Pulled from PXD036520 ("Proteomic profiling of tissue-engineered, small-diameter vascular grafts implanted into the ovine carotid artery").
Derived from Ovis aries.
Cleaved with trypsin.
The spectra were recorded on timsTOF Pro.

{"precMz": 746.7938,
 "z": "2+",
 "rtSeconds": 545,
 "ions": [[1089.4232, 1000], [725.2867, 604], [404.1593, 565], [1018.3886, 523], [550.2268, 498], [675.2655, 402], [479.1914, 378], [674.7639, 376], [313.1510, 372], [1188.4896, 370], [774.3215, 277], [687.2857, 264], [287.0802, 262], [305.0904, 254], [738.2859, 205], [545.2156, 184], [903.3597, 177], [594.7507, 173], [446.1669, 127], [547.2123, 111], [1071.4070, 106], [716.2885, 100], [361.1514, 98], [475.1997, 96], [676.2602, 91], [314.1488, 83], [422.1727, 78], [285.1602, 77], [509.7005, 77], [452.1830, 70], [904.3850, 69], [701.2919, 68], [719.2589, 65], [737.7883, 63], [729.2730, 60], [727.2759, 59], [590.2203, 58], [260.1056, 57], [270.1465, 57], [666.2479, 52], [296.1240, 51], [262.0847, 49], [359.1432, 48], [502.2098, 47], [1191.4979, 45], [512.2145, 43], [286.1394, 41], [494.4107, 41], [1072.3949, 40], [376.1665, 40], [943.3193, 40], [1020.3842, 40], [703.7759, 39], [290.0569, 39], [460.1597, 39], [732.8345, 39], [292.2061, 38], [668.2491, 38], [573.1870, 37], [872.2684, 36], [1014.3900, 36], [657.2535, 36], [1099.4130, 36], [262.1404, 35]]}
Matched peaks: y2 = 262.1404, y3 = 422.1727, y4 = 479.1914, y5 = 550.2268, y6 = 687.2857, y7 = 774.3215, y8 = 903.3597, y8^2 = 452.1830, y9 = 1018.3886, y9^2 = 509.7005, y10 = 1089.4232, y10^2 = 545.2156, y11 = 1188.4896, y11^2 = 594.7507, y12^2 = 674.7639, b2 = 305.0904, b3 = 404.1593, b4 = 475.1997, b5 = 590.2203, b6 = 719.2589, b9 = 1014.3900, b10 = 1071.4070, y10-17 = 1072.3949, y12-17^2 = 666.2479, b2-18 = 287.0802, a3 = 376.1665, parent-18^2 = 737.7883, parent-17^2 = 738.2859, C(cam)V internal = 260.1056, VAD internal = 286.1394, C(cam)VAD internal = 446.1669, y12^2 isotope = 675.2655
Potential peptides:
  (carb)-TC(cam)VADESHAGC(cam)DK	high
Modifications: carbamylation on the N-terminus, carbamidomethylation on C2 and carbamidomethylation on C11; Bonds covered: 11 of 12; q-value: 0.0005